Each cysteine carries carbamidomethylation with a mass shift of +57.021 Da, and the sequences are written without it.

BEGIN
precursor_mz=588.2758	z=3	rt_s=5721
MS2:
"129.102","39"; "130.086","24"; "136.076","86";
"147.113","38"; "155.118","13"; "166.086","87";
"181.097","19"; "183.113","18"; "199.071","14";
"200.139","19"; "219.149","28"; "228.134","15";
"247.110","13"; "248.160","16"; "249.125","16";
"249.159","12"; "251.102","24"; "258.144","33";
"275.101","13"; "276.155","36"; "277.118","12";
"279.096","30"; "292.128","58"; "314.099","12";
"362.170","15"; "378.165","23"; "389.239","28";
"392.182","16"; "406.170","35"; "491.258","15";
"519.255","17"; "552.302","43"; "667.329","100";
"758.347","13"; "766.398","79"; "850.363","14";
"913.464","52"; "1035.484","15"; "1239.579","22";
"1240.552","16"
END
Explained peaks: {"y5": 667.329, "immonium Y": 136.076, "y6": 766.398, "b2": 292.128, "y7": 913.464, "y4": 552.302, "y1-H2O": 129.102, "y1": 147.113, "y2": 276.155, "b3": 406.170, "y2-H2O": 258.144, "int(DY)": 279.096, "y3": 389.239, "y1-NH3": 130.086, "int(DY-CO)": 251.102, "int(VDY)": 378.165, "int(NI-CO)": 200.139, "b4": 519.255, "int(DYL)": 392.182, "int(EF-CO)": 249.125, "int(NI)": 228.134, "a4": 491.258, "int(FVD)": 362.170, "b7": 850.363, "b2-NH3": 275.101, "int(EF)": 277.118}
Likeliest peptide: YQNIDSEFVDYLEK [high, 99%]
Modified residues: none | Formula: C80H115N17O28 | Monoisotopic mass: 1761.8097 Da | Error: -2.4 ppm | Protein's organism: Streptococcus mutans | Measured neutral mass: 1761.806 Da | Order not fixed by the main ion series: Y1-Q2, D5-E7

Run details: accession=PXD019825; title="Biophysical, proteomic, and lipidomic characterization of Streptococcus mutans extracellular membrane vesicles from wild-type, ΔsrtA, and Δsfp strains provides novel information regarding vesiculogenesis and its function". The sample material stems from Streptococcus mutans serotype C. Experimental condition: material: cytoplasmic membrane; medium: Terleckyj defined medium; genotype: srtA deletion. Protease used: trypsin. The mass spectrometer used for acquisition was Q Exactive HF.